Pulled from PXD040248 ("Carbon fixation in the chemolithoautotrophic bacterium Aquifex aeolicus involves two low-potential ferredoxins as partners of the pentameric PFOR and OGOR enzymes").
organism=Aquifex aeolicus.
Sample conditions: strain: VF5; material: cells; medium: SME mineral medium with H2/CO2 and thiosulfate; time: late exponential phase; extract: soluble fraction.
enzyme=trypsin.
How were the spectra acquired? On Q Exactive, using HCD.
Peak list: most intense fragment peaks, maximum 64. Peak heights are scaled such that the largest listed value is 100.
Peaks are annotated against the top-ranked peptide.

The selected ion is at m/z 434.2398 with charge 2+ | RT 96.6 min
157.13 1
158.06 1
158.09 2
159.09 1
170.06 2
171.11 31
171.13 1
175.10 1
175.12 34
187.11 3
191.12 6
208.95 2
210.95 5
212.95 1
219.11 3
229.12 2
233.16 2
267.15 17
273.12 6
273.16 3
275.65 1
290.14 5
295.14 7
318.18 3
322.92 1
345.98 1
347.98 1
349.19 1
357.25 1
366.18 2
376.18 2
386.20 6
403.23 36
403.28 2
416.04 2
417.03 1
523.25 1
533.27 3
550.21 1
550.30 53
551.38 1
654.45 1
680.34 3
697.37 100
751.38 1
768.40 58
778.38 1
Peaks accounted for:
  175.12 y1+ +R
  290.14 y2+ +D
  403.23 y3+ +L
  550.30 y4+ +F
  275.65 y4++
  697.37 y5+ +F
  349.19 y5++
  768.40 y6+ +A
  171.11 b2+ +VA
  318.18 b3+ +F
  158.09 y1-NH3+
  273.12 y2-NH3+
  386.20 y3-NH3+
  533.27 y4-NH3+
  680.34 y5-NH3+
  751.38 y6-NH3+
  191.12 internal AF-CO
  219.11 internal AF
  229.12 internal LD
  267.15 internal FF-CO
  295.14 internal FF
  366.18 internal AFF
  376.18 internal FLD
  523.25 internal FFLD
Leading candidate: VAFFLDR
Conf.: 0.99
PTMs: none
Chemical formula: C42H62N10O10
Monoisotopic mass: 866.4650 Da
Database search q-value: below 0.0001
Protein's organism: Aquifex aeolicus
Measured neutral mass: 866.465 Da
Residues whose order the peaks leave open: none